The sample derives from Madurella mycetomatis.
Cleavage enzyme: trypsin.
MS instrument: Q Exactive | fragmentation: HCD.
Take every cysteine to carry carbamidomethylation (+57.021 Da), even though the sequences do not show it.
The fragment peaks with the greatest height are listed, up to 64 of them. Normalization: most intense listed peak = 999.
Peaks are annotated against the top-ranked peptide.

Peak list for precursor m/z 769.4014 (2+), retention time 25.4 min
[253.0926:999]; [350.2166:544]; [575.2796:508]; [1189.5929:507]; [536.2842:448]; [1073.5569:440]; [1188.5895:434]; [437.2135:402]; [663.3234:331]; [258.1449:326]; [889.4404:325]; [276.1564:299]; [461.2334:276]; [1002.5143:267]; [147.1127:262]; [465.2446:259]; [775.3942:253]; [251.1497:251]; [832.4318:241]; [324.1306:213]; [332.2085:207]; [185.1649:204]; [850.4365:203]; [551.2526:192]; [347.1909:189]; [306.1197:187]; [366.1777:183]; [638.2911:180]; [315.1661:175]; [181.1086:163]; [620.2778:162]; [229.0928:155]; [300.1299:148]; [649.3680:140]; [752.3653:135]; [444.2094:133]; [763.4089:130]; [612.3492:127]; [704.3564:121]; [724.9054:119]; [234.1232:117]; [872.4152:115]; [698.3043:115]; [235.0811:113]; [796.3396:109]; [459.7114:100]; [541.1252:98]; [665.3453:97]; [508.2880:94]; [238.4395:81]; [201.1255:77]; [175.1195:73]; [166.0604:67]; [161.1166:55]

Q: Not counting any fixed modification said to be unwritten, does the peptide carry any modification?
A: None to report.

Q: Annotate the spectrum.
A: 147.1127 = y1 +K | 276.1564 = y2 +E | 347.1909 = y3 +A | 461.2334 = y4 +N | 575.2796 = y5 +N | 775.3942 = y7 +SI | 889.4404 = y8 +N | 1002.5143 = y9 +L | 1073.5569 = y10 +A | 1188.5895 = y11 +D | 663.3234 = y12++ +H | 350.2166 = b3 +VLH | 465.2446 = b4 +D | 536.2842 = b5 +A | 649.3680 = b6 +L | 763.4089 = b7 +N | 850.4365 = b8 +S | 258.1449 = y2-H2O | 444.2094 = y4-NH3 | 872.4152 = y8-NH3 | 332.2085 = b3-H2O | 832.4318 = b8-H2O | 185.1649 = a2 | 508.2880 = a5 | 229.0928 = int. NN | 251.1497 = int. LH | 253.0926 = int. HD | 300.1299 = int. NNA | 315.1661 = int. LNS | 324.1306 = int. HDA | 366.1777 = int. LHD | 437.2135 = int. LHDA | 1189.5929 = y11 M+1

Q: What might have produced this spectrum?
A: VLHDALNSINNAEK - 0.99

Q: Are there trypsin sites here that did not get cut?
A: Missed sites: 0.

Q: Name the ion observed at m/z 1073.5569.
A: That's y10 at m/z 1073.5569, in other words the last 10 residues (ALNSINNAEK), charge 1+.

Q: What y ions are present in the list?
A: y1, y2, y3, y4, y5, y7, y8, y9, y10, y11 and y12.

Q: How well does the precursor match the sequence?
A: Using the theoretical m/z of 769.4021, one obtains an error of -0.9 ppm.